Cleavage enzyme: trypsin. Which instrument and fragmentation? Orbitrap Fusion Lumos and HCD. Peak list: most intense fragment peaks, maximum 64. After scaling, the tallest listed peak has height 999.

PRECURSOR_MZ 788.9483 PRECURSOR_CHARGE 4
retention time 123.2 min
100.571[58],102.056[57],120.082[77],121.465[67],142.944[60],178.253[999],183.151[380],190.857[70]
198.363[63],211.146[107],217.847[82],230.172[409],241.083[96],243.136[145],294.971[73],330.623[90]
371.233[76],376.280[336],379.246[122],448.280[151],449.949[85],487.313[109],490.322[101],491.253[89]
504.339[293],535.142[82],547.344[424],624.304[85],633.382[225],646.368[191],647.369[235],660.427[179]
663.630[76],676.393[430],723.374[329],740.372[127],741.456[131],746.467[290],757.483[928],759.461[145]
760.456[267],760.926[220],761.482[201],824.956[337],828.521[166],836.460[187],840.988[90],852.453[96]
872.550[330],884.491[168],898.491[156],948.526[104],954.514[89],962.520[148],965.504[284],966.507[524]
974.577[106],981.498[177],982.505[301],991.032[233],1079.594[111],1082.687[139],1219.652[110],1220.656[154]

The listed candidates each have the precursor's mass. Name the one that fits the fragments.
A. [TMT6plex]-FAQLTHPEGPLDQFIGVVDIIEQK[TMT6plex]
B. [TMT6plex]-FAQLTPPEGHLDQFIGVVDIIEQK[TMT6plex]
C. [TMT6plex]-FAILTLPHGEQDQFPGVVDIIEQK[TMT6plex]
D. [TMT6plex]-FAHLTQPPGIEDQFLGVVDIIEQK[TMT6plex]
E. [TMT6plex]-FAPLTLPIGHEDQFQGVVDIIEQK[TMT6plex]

Pick E, [TMT6plex]-FAPLTLPIGHEDQFQGVVDIIEQK[TMT6plex]. Matched fragment ions of the b and y series: 8 for A, 8 for B, 9 for C, 9 for D and 14 for E.

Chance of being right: 99%
Peak annotations:
E immonium	102.056
F immonium	120.082
intact tag	230.172
y1	376.280
b2	448.280
y2-NH3	487.313
y2	504.339
y3	633.382
b5-H2O	741.456
y4	746.467
b5	759.461
b12(2+)	760.926
b13(2+)	824.956
b6	872.550
b14(2+)	898.491
b15(2+)	962.520
y6	974.577
b16(2+)	991.032
b8	1082.687